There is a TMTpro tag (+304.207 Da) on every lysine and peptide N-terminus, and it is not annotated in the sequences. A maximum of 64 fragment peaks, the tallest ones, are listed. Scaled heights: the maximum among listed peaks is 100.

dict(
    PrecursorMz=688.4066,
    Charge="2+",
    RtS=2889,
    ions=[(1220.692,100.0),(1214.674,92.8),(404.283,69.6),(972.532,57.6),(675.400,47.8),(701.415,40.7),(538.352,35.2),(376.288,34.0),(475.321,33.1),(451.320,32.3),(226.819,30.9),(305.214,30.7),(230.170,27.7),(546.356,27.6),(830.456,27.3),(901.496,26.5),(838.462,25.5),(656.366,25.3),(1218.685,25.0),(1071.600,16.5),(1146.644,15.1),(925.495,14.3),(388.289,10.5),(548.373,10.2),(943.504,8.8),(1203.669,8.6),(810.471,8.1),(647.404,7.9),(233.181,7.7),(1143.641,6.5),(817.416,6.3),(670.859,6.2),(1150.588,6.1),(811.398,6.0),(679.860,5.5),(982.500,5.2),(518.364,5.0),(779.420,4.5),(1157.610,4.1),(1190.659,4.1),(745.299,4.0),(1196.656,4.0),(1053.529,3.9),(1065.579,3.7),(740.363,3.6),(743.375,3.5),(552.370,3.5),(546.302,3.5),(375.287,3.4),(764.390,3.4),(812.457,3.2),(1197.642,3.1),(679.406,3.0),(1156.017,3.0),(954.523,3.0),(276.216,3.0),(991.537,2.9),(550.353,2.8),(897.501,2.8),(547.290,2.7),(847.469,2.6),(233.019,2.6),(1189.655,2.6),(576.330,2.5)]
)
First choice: VAAEYSK
ID confidence: very high, 99%
Modified residues: only the fixed ones | Chemical formula: C50[13C]14H104N10[15N]4O18 | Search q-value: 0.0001 | Protein match: RNA polymerase sigma factor (rp32, Q6MI57) | Location: 151-157 | Organism: Bdellovibrio bacteriovorus
Matched peaks:
451.320 → y1
538.352 → y2
701.415 → y3
830.456 → y4
901.496 → y5
972.532 → y6
404.283 → b1
475.321 → b2
546.356 → b3
675.400 → b4
838.462 → b5
925.495 → b6
954.523 → y6-H2O
376.288 → a1
518.364 → a3
647.404 → a4
810.471 → a5
897.501 → a6
679.406 → p-H2O^2
305.214 → whole tag

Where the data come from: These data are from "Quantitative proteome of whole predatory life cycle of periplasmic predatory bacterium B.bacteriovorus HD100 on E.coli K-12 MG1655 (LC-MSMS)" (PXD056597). Sample origin: Bdellovibrio bacteriovorus HD100. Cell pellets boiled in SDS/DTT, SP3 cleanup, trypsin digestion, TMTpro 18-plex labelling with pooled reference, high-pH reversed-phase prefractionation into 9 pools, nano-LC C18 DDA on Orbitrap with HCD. The sample: strain: HD100 and K-12 MG1655; material: cell pellet; genotype: wild type; medium: Ca/HEPES buffer. Proteolysis: trypsin. Spectra were acquired on Orbitrap Fusion Lumos.